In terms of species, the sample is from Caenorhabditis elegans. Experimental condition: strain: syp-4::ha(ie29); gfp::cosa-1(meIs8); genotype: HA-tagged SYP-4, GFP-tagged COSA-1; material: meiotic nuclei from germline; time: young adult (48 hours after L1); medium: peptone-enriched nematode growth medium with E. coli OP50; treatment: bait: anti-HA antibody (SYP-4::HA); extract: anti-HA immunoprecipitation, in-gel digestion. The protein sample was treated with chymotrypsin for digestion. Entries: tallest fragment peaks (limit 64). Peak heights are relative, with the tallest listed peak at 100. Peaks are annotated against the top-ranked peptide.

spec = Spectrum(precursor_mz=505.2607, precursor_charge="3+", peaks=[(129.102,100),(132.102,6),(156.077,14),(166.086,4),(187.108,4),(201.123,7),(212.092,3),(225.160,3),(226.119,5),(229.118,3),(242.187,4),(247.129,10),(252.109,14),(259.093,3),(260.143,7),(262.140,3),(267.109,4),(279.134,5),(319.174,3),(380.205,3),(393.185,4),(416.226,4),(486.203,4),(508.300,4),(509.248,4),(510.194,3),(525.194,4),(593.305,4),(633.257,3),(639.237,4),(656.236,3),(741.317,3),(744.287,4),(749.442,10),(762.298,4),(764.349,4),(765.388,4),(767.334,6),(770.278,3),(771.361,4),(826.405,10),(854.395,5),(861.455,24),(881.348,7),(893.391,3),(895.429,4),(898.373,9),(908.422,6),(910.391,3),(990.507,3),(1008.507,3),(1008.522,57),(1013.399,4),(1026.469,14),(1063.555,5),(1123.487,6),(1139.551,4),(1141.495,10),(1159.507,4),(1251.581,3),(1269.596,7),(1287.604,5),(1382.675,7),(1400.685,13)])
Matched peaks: b7-H2O at 861.455; y11 at 1400.685; y2 at 247.129; b11 at 1382.675; y1 at 132.102; y6 at 764.349; b9 at 1139.551; b2 at 242.187; b2-NH3 at 225.160; y7 at 893.391; y2-H2O at 229.118; b8 at 1008.507; b8-H2O at 990.507
Assignment: LKKNHEEEMKDL (confidence 0.99)
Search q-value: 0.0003
Residues whose order the peaks leave open: K3-H5